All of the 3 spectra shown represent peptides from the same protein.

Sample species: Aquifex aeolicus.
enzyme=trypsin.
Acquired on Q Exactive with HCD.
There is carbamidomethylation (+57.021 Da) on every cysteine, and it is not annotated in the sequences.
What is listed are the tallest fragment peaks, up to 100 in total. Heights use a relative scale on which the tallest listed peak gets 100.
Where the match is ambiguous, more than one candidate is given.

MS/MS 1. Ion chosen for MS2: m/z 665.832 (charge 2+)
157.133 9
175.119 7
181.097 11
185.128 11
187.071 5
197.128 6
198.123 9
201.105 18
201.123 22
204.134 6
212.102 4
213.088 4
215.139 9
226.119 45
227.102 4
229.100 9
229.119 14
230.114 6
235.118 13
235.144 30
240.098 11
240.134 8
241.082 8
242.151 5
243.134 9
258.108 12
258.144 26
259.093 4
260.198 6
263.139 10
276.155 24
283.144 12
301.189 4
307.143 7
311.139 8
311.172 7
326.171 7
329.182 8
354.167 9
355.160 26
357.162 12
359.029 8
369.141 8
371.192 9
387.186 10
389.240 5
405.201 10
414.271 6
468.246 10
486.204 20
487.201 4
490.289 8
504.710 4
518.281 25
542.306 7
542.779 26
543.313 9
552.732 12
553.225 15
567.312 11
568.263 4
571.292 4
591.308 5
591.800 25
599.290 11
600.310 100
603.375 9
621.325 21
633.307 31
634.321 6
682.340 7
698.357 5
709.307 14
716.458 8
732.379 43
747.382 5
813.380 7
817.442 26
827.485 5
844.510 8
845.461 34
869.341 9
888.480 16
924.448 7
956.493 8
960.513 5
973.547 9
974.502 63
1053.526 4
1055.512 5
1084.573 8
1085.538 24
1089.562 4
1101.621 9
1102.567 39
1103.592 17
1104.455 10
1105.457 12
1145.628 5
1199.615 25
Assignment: MPQEIVDLEEK
P(correct): 0.99
What each peak is:
mz,ion
198.123,internal PQ-CO
201.105,a2
201.123,internal DL-CO
215.139,internal EI-CO
226.119,internal PQ
229.100,b2
229.119,internal DL
230.114,internal QE-CO
240.098,internal QE-H2O
241.082,internal EE-H2O
243.134,internal EI
258.108,internal QE
258.144,y2-H2O
259.093,internal EE
276.155,y2
355.160,internal PQE
357.162,b3
371.192,internal QEI
387.186,y3-H2O
405.201,y3
468.246,internal PQEI
486.204,b4
487.201,internal DLEE
518.281,y4
542.779,y9-H2O++
567.312,internal PQEIV
571.292,a5
591.308,y10-H2O++
591.800,y10-NH3++
599.290,b5
600.310,y10++
633.307,y5
682.340,internal PQEIVD
698.357,b6
732.379,y6
813.380,b7
845.461,y7
956.493,y8-H2O
974.502,y8
1055.512,b9
1085.538,y9-NH3
1102.567,y9
1199.615,y10

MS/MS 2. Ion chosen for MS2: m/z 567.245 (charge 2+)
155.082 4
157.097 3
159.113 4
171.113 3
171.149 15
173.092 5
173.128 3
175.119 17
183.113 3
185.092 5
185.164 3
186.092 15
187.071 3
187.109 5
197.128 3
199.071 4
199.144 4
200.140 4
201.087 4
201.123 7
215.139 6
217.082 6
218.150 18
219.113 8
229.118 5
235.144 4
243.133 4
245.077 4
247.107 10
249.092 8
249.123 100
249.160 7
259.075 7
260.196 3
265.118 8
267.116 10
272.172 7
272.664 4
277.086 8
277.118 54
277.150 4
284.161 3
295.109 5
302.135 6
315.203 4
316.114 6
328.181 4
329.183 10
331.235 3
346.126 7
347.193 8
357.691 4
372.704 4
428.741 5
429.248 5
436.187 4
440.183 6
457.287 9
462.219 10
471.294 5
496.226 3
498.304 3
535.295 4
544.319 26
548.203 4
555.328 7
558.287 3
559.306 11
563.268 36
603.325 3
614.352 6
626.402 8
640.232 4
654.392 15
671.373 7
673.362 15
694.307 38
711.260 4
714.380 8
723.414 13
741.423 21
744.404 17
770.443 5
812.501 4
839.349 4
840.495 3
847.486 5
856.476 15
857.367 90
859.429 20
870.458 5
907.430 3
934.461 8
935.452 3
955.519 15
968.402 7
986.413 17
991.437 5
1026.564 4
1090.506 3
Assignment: FEYMTDEAK
P(correct): 0.99
What each peak is:
mz,ion
173.092,internal EA-CO
199.071,internal TD-H2O
200.140,y2-H2O
201.087,internal EA
201.123,y2-NH3
217.082,internal TD
218.150,y2
245.077,internal DE
249.123,a2
267.116,internal YM-CO
277.118,b2
295.109,internal YM
316.114,internal DEA
329.183,y3-H2O
346.126,internal TDE
347.193,y3
440.183,b3
462.219,y4
563.268,y5
694.307,y6
857.367,y7
968.402,y8-H2O
986.413,y8

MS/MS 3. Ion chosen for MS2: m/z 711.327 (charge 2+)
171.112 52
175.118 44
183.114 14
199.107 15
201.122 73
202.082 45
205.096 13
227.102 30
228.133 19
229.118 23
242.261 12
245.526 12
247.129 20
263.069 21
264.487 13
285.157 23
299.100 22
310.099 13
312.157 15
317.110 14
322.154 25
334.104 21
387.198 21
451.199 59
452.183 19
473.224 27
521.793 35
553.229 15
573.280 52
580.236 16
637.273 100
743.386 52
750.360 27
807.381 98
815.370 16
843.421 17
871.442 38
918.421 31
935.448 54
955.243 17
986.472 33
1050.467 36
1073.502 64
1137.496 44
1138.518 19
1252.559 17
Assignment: GLNSDQGLWEM(ox)R
P(correct): 0.99
What each peak is:
mz,ion
171.112,b2
175.118,y1
202.082,internal NS
228.133,internal LN
285.157,b3
299.100,internal NSD-H2O
317.110,internal NSD
322.154,y2
387.198,y3-CH4SO
451.199,y3
573.280,y4-CH4SO
637.273,y4
743.386,y6-CH4SO
750.360,y5
807.381,y6
871.442,y7-CH4SO
918.421,y7-NH3
935.448,y7
986.472,y8-CH4SO
1050.467,y8
1073.502,y9-CH4SO
1137.496,y9

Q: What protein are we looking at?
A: Ferredoxin oxidoreductase beta subunit (forB1, O67255).

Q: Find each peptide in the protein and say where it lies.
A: MPQEIVDLEEK (16-26), GLNSDQGLWEMR (245-256), FEYMTDEAK (266-274).

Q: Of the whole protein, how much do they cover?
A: The coverage comes to 32 of 286 residues, or 11%.